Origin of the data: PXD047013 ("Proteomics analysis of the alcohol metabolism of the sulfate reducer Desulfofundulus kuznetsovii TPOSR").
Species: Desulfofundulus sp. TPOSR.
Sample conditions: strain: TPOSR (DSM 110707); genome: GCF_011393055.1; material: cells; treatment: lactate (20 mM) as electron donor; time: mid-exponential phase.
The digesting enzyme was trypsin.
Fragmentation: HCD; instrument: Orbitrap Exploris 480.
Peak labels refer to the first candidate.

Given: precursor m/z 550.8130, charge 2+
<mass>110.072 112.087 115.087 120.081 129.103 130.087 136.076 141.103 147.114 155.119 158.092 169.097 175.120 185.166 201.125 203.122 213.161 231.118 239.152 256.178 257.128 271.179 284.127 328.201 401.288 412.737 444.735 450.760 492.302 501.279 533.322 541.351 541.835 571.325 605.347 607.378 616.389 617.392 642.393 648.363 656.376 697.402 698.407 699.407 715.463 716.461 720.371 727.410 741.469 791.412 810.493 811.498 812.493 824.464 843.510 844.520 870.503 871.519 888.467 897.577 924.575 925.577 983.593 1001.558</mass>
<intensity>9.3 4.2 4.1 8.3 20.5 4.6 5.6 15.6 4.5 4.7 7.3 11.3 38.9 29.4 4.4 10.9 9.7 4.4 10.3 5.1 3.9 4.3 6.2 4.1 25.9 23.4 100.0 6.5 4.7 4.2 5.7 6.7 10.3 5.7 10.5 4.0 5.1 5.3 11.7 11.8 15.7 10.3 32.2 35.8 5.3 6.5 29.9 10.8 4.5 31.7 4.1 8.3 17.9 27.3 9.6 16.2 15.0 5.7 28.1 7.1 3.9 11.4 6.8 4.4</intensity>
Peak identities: 112.09 = imm. R-NH3 | 158.09 = y1-NH3 | 175.12 = y1 | 185.17 = a2 | 213.16 = b2 | 271.18 = y2-NH3 | 284.13 = internal PAD | 401.29 = y3 | 412.74 = y8-CH4SO++ | 444.74 = y8++ | 541.35 = y5-CH4SO | 605.35 = y5 | 656.38 = y6-CH4SO | 720.37 = y6 | 727.41 = y7-CH4SO | 791.41 = y7 | 824.46 = y8-CH4SO | 888.47 = y8
Assignment: LVPADGM[Oxidation]IIR
Probability: 0.99
Not ruled out: nothing close
Modified residues: oxidation on M7
Monoisotopic mass: 1099.6060 Da
Precursor mass error: +5.0 ppm
Explained intensity: 50%
Backbone bonds with an ion: 6 of 9
Neutral mass: 1099.611 Da
Order taken from the database: L1-V2, G6-M7